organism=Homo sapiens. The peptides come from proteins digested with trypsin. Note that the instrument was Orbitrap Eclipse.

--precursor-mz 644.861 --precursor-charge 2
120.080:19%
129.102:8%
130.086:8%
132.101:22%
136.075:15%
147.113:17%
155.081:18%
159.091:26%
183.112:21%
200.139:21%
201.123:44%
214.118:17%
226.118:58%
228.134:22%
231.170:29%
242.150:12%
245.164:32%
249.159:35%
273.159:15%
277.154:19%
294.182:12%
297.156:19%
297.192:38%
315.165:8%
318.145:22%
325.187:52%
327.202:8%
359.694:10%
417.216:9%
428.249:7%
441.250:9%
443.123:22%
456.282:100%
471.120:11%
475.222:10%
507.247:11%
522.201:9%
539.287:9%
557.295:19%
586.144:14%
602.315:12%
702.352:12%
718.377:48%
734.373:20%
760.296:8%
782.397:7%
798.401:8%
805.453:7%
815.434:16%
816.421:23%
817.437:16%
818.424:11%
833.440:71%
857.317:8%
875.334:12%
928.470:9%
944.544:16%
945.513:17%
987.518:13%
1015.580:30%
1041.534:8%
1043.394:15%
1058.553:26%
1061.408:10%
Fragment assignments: 132.101 = y_1; 136.075 = imm Y; 226.118 = int PGA; 228.134 = int GAV; 231.170 = y_2; 249.159 = a_2; 277.154 = b_2; 325.187 = int VPGA; 327.202 = int LNV; 428.249 = int TLNV; 456.282 = y_5; 507.247 = b_4; 602.315 = b_5-H2O; 734.373 = b_6; 815.434 = b_7-H2O; 816.421 = b_7-NH3; 833.440 = b_7; 987.518 = b_9; 1041.534 = b_10-NH3; 1058.553 = b_10
Matches:
1. YIETLNVPGAVL (almost certain)
Chemical formula: C60H97N13O18
Monoisotopic mass: 1287.7075 Da
Bonds covered: 7 of 11
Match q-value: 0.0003
Observed mass: 1287.707 Da
Peptide ends: one end was not made by the enzyme